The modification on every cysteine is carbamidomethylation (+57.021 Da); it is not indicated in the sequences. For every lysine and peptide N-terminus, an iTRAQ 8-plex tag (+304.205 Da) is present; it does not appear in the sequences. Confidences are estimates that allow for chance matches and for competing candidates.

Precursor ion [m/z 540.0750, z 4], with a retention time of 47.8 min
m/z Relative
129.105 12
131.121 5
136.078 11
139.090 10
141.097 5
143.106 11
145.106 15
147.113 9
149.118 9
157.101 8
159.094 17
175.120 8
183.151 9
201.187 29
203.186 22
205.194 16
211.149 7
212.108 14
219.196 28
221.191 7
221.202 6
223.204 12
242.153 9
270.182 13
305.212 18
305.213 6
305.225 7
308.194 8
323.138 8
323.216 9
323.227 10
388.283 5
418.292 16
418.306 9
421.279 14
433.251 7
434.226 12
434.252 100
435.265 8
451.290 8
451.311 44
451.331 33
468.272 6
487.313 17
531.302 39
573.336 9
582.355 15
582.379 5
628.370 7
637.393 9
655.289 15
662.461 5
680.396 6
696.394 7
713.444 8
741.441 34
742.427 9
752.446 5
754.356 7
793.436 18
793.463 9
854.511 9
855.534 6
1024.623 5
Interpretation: EPPLLLGVLQPNMK
Estimated probability: 0.99
Molecular formula: C85[13C]14H169N23[15N]2O25S | Monoisotopic mass: 2156.2853 Da | Explained intensity: 37% | Backbone bonds with an ion: 10 of 13 | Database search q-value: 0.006 | From protein: Adipocyte plasma membrane-associated protein (APMAP, A0ABI7VY13) | Location: 145-158 | Taxon: Felis catus | Precursor neutral mass: 2156.271 Da | Order not fixed by the main ion series: L6-G7, V8-Q10
Fragment matches:
cleaved tag	305.212
int PPL	308.194
int PPLL	421.279
b1	434.252
y1	451.311
b2	531.302
y2	582.355
b3	628.370
y3	696.394
a4	713.444
b4	741.441
y4	793.463
b5	854.511
b7	1024.623

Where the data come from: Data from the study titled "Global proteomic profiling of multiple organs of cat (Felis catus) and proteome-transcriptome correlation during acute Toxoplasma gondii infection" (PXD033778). Species sampled: Felis catus. Experimental condition: time: 7 days post-infection. The digestion used trypsin. Measurements were performed with TripleTOF 5600 as the instrument.